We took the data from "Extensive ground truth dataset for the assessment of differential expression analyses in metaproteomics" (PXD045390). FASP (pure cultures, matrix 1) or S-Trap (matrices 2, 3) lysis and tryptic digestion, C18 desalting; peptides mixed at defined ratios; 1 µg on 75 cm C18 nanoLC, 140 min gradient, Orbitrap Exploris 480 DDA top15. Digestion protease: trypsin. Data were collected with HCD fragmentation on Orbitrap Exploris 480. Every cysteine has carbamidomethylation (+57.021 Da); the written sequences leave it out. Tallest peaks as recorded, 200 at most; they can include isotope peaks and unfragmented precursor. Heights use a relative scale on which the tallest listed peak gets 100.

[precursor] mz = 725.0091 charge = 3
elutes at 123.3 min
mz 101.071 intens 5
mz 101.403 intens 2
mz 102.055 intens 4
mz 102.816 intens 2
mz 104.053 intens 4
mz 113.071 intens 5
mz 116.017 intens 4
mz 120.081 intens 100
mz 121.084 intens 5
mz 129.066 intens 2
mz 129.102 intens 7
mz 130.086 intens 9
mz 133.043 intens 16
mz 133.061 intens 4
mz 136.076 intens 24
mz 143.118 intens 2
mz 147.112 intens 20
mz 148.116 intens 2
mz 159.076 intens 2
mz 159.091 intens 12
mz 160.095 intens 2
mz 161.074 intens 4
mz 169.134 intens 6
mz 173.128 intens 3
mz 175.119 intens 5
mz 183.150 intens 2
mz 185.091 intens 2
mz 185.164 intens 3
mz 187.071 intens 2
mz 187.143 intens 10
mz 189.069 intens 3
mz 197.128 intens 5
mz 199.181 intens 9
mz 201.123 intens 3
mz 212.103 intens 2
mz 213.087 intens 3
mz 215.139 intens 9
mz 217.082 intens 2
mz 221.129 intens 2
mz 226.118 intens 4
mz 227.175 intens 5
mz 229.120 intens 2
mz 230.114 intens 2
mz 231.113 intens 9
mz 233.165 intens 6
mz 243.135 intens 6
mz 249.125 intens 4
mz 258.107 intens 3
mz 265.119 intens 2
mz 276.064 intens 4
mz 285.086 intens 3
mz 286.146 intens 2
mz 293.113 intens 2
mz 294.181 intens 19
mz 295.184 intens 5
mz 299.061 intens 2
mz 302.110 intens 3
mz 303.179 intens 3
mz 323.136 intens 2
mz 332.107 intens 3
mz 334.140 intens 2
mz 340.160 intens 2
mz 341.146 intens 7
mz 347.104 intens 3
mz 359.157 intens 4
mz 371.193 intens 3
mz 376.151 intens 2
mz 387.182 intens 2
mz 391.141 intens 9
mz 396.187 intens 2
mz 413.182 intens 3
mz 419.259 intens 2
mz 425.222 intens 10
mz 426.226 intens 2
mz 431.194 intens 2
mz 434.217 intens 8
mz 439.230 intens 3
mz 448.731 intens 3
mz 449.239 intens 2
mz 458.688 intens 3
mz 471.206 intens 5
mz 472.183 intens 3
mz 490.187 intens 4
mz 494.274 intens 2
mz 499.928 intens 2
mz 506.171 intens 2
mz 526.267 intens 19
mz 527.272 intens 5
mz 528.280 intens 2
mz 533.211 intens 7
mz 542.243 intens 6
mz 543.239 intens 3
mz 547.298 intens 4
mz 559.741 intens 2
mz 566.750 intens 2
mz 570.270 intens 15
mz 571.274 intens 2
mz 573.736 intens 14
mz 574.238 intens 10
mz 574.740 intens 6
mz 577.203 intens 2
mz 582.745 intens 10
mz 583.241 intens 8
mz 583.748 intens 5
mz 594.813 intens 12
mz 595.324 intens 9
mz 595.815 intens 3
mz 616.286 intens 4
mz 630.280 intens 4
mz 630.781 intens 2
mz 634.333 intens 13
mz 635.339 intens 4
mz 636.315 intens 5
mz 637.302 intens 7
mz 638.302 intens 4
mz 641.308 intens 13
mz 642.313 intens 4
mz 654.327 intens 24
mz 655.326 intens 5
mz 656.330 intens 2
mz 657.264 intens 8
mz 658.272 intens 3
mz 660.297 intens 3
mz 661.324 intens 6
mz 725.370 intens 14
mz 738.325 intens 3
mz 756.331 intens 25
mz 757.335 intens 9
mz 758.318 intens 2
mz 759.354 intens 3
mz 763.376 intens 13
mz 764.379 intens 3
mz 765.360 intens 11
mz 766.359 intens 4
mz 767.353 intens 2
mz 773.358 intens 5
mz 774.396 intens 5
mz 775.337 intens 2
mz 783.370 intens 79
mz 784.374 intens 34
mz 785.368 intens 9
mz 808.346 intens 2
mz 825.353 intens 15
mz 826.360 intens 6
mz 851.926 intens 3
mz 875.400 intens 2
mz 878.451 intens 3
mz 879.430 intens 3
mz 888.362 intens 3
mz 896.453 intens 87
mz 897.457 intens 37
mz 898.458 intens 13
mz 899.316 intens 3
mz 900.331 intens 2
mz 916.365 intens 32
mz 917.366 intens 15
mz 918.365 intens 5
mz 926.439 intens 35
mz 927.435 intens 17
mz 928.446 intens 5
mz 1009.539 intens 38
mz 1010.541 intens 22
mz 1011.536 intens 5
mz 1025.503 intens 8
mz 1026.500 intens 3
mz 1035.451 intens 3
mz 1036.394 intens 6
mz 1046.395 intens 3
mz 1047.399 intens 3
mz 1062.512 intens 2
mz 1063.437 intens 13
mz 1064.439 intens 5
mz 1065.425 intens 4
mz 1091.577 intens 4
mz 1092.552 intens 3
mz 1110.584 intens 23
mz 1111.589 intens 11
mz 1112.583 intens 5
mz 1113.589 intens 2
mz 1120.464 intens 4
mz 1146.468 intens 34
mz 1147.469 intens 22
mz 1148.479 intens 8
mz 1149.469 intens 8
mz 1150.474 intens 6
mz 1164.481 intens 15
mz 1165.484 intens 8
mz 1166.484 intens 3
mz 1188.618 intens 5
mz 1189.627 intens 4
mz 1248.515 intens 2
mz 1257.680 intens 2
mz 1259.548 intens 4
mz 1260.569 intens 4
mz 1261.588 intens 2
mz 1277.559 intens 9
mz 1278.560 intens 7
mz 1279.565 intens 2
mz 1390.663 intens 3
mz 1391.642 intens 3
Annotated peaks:
ion	m/z
immonium Q	101.071
immonium E	102.055
immonium M	104.053
immonium F	120.081
immonium F isotope	121.084
y1-H2O+	129.102
y1-NH3+	130.086
immonium C(cam)	133.043
y1+	147.112
y1+ isotope	148.116
internal AD-CO	159.076
a2+	169.134
internal AD	187.071
internal TL-CO	187.143
b2+	197.128
internal LI-CO	199.181
internal QT-H2O	212.103
internal TL	215.139
internal FT-CO	221.129
internal PQ	226.118
internal LI	227.175
internal QT	230.114
internal FT-H2O	231.113
internal IE	243.135
internal FT	249.125
internal EQ	258.107
internal DC	276.064
y2+	294.181
y2+ isotope	295.184
internal PQN	340.160
internal EQT-H2O	341.146
internal ADC	347.104
internal EQT	359.157
internal IEQ	371.193
y3+	425.222
y3+ isotope	426.226
b4+	439.230
y7++	448.731
y4+	526.267
y4+ isotope	527.272
y4+ 2nd isotope	528.280
b5+	570.270
b5+ isotope	571.274
y5-H2O+	636.315
y5-NH3+	637.302
y5-NH3+ isotope	638.302
b6+	641.308
b6+ isotope	642.313
y5+	654.327
y5+ isotope	655.326
y5+ 2nd isotope	656.330
internal PQNMAD	657.264
internal PQNMAD isotope	658.272
b7-H2O+	738.325
b7+	756.331
b7+ isotope	757.335
y6-H2O+	765.360
y6-H2O+ isotope	766.359
y6+	783.370
y6+ isotope	784.374
y7-H2O+	878.451
y7-NH3+	879.430
y7+	896.453
y7+ isotope	897.457
y7+ 2nd isotope	898.458
b8+	916.365
b8+ isotope	917.366
b8+ 2nd isotope	918.365
y8+	1009.539
y8+ isotope	1010.541
y8+ 2nd isotope	1011.536
b9+	1063.437
b9+ isotope	1064.439
y9+	1110.584
y9+ isotope	1111.589
y9+ 2nd isotope	1112.583
y9+ 3rd isotope	1113.589
b10-H2O+	1146.468
b10-H2O+ isotope	1147.469
b10-H2O+ 2nd isotope	1148.479
b10+	1164.481
b10+ isotope	1165.484
b10+ 2nd isotope	1166.484
b11-H2O+	1259.548
b11+	1277.559
b11+ isotope	1278.560
b11+ 2nd isotope	1279.565
Assignment: VPQNMADCFTLIEQTMFK
Certainty: near certain
Runners-up: none
Modified residues: only the fixed ones | Molecular formula: C95H149N23O29S3 | Intensity explained: 65% | Bonds covered: 15 of 17 | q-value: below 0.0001 | Neutral mass: 2172.005 Da